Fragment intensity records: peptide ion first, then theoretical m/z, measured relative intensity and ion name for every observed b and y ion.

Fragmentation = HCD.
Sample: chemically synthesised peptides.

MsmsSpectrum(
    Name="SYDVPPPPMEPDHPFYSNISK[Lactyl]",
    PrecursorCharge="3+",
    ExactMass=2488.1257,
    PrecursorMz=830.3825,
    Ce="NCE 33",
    Mz=np.array([110.071, 251.103, 366.130, 465.198, 867.396, 915.922, 964.448, 984.450, 1012.975, 1733.784, 1830.837]),
    rel=np.array([8, 45, 100, 3, 12, 38, 23, 4, 21, 4, 7]),
    ann=["y1++", "b2", "b3", "b4", "y14++", "y15++", "y16++", "b9", "y17++", "y14", "y15"]
)

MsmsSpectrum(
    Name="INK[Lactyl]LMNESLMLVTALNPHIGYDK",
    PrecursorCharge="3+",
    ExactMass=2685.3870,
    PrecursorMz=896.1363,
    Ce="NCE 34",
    Mz=np.array([147.113, 228.134, 262.140, 415.214, 425.203, 428.250, 482.225, 501.750, 541.334, 558.292, 595.309, 614.820, 623.812, 672.375, 720.896, 732.367, 786.416, 786.418, 829.420, 886.474, 915.460, 943.463, 1002.492, 1056.547, 1115.577, 1127.584, 1131.603, 1228.632, 1246.617, 1327.700, 1440.785, 1571.825, 1684.909, 1771.941]),
    rel=np.array([6, 18, 9, 5, 3, 100, 32, 4, 9, 2, 23, 2, 3, 6, 2, 23, 4, 4, 83, 14, 8, 26, 12, 32, 10, 34, 7, 78, 9, 44, 22, 15, 5, 2]),
    ann=["y1", "b2", "y2", "y7++", "y3", "b3", "y4", "b8++", "b4", "b9++", "y5", "y11++", "b10++", "b5", "y13++", "y6", "y14++", "b6", "y7", "y16++", "b7", "y8", "b8", "y9", "b9", "y10", "b20++", "y11", "b10", "y12", "y13", "y14", "y15", "y16"]
)

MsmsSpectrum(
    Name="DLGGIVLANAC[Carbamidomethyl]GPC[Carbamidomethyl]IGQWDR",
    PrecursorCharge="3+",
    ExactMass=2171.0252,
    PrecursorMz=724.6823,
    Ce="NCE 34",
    Mz=np.array([175.119, 229.118, 286.140, 290.146, 343.161, 456.245, 476.225, 516.240, 544.751, 555.314, 604.284, 661.305, 668.398, 739.435, 774.389, 858.901, 924.515, 934.420, 1031.473, 1088.494, 1248.525, 1319.562, 1433.605, 1504.642]),
    rel=np.array([47, 32, 21, 11, 56, 21, 17, 23, 6, 17, 9, 100, 6, 6, 28, 4, 3, 20, 47, 66, 33, 11, 9, 10]),
    ann=["y1", "b2", "b3", "y2", "b4", "b5", "y3", "y8++", "y9++", "b6", "y4", "y5", "b7", "b8", "y6", "y15++", "b10", "y7", "y8", "y9", "y10", "y11", "y12", "y13"]
)

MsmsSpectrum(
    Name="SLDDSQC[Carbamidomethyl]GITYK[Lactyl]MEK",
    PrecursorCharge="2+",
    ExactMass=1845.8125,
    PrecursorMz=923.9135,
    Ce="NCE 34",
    Mz=np.array([147.113, 201.123, 276.155, 316.150, 407.196, 607.312, 770.375, 871.423, 1041.529]),
    rel=np.array([81, 59, 34, 37, 42, 72, 38, 100, 90]),
    ann=["y1", "b2", "y2", "b3", "y3", "y4", "y5", "y6", "y8"]
)

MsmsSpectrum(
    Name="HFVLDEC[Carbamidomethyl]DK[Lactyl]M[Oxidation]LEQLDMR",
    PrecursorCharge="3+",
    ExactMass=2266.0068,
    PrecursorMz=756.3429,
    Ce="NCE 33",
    Mz=np.array([175.119, 285.135, 306.159, 384.203, 421.186, 497.287, 526.249, 534.270, 612.314, 626.307, 662.329, 791.372, 904.456, 1051.491]),
    rel=np.array([100, 37, 60, 17, 24, 12, 31, 17, 29, 11, 38, 49, 55, 14]),
    ann=["y1", "b2", "y2", "b3", "y3", "b4", "y8++", "y4", "b5", "y9++", "y5", "y6", "y7", "y8"]
)

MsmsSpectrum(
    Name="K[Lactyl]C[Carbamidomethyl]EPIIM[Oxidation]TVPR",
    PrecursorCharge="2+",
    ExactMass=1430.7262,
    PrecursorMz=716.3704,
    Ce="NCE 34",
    Mz=np.array([175.119, 272.172, 371.240, 471.776, 472.288, 619.323, 700.333, 732.407, 942.544, 1071.587, 1160.569]),
    rel=np.array([48, 48, 5, 13, 22, 20, 5, 20, 100, 55, 31]),
    ann=["y1", "y2", "y3", "y8++", "y4", "y5", "b5", "y6", "y8", "y9", "b9"]
)

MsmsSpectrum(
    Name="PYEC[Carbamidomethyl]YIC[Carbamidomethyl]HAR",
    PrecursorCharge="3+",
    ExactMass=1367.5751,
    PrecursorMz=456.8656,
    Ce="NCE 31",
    Mz=np.array([175.119, 192.111, 246.156, 261.123, 272.126, 328.668, 383.215, 390.166, 410.200, 490.215, 543.246, 550.197, 554.737, 656.330, 713.260, 819.393, 826.344, 979.424, 1108.466]),
    rel=np.array([38, 2, 16, 8, 9, 5, 33, 5, 6, 15, 100, 15, 18, 21, 10, 19, 3, 9, 3]),
    ann=["y1", "y3++", "y2", "b2", "y4++", "y5++", "y3", "b3", "y6++", "y7++", "y4", "b4", "y8++", "y5", "b5", "y6", "b6", "y7", "y8"]
)